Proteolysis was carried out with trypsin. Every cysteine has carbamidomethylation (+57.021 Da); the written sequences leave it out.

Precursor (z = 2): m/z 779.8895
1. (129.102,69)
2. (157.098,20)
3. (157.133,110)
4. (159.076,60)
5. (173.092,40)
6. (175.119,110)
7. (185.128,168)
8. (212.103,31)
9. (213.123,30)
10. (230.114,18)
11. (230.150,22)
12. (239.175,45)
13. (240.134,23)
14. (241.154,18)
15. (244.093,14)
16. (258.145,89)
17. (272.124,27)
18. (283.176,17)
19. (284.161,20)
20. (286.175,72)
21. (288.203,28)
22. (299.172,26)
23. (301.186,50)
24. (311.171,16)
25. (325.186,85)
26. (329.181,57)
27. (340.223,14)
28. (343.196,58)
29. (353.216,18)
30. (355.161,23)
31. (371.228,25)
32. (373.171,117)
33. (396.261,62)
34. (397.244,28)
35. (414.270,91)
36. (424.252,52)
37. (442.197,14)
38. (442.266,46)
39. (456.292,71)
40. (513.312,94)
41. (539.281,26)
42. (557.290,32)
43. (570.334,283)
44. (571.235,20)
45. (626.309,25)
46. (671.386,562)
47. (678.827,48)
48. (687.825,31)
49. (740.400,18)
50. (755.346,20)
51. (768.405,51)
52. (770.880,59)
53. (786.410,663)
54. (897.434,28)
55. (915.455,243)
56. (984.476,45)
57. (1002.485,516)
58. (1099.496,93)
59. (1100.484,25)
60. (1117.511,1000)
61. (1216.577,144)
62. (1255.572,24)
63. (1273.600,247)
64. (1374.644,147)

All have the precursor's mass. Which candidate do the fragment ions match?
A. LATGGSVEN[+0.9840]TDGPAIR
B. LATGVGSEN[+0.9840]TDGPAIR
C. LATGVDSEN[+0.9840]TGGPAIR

Option C: LATGVDSEN[+0.9840]TGGPAIR.

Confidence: 0.99
Assignments: 129.102 [int(GV-CO)]; 157.098 [int(GV)]; 157.133 [a2]; 159.076 [int(TG)]; 173.092 [int(AT)]; 175.119 [y1]; 185.128 [b2]; 212.103 [int(GGP)]; 230.114 [int(ATG)]; 240.134 [int(TGV-H2O)]; 258.145 [int(TGV)]; 272.124 [int(GVD)]; 286.175 [b3]; 288.203 [y2]; 325.186 [b4-H2O]; 329.181 [int(ATGV)]; 343.196 [b4]; 373.171 [int(TGVD)]; 414.270 [a5]; 424.252 [b5-H2O]; 442.266 [b5]; 456.292 [y4]; 513.312 [y5]; 539.281 [b6-H2O]; 557.290 [b6]; 570.334 [y6]; 626.309 [b7-H2O]; 671.386 [y7]; 678.827 [y14-H2O++]; 687.825 [y14++]; 768.405 [y8-H2O]; 770.880 [precursor-H2O++]; 786.410 [y8]; 897.434 [y9-H2O]; 915.455 [y9]; 984.476 [y10-H2O]; 1002.485 [y10]; 1099.496 [y11-H2O]; 1100.484 [y11-NH3]; 1117.511 [y11]; 1216.577 [y12]; 1273.600 [y13]; 1374.644 [y14]